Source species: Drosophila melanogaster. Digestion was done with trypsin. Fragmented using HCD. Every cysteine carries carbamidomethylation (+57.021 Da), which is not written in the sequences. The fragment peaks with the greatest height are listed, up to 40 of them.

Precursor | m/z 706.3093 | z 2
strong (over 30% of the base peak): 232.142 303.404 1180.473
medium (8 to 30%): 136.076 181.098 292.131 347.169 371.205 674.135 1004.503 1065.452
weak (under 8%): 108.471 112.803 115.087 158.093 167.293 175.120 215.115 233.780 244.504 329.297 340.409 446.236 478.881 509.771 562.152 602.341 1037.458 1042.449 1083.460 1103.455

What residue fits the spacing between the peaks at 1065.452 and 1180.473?
For a gap of 115.021, the match is asparagine (N) with deamidation, with residue mass 115.027.

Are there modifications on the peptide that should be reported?
Yes, this peptide has deamidation on N9.

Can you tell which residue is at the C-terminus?
The residue is arginine (R).

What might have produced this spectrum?
YQECNDRVN(deam)GR
ID confidence: 0.99

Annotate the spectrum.
175.120 y1
232.142 y2
347.169 y3
446.236 y4
602.341 y5
292.131 b2
1065.452 b8
1180.473 b9
158.093 y1-NH3
215.115 y2-NH3
1103.455 y9-NH3
1037.458 a8
371.205 int DRV
136.076 imm Y

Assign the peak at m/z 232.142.
Ion: y2. m/z: 232.142. Corresponds to the last 2 residues (GR), charge 1+.

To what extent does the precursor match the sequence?
The deviation from the calculated m/z of 706.3046 is +6.7 ppm.